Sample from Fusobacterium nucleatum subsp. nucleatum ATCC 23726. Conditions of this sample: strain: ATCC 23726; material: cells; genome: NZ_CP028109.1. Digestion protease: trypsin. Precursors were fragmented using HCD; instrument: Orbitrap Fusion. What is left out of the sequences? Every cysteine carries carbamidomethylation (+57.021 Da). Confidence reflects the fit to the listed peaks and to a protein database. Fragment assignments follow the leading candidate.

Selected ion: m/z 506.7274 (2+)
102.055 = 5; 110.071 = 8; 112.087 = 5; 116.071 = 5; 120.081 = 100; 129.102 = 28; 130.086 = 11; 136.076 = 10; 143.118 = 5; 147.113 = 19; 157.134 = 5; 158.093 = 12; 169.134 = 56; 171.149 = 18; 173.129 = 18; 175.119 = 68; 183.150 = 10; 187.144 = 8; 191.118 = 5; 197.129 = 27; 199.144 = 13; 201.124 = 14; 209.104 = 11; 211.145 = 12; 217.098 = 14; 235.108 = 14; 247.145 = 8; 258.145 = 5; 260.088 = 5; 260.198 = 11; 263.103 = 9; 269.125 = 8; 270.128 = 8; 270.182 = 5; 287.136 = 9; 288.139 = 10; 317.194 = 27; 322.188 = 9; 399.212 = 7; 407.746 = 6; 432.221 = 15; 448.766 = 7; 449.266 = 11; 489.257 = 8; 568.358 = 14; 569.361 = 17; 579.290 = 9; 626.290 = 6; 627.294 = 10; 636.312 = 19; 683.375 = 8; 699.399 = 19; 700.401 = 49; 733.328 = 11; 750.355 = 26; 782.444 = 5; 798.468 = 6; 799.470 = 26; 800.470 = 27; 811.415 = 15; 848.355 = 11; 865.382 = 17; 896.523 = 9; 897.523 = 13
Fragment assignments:
ion	m/z
imm. R-NH3	112.087
imm. F	120.081
y1-NH3	158.093
y1	175.119
a2	235.108
b2	263.103
y3	317.194
y4	432.221
y5	579.290
y6	636.312
y7-NH3	733.328
y7	750.355
y8-NH3	848.355
y8	865.382
Assignment: FDNGFDAAR
How sure: firm
Modifications: none
Formula: C44H61N13O15
Theoretical neutral mass: 1011.4410 Da
Intensity explained: 35%
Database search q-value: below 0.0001
From protein: UDP-N-acetylenolpyruvoylglucosamine reductase (murB, Q8RDQ3)
Species: Fusobacterium nucleatum
Neutral mass: 1011.440 Da
Order not shown by the fragments: none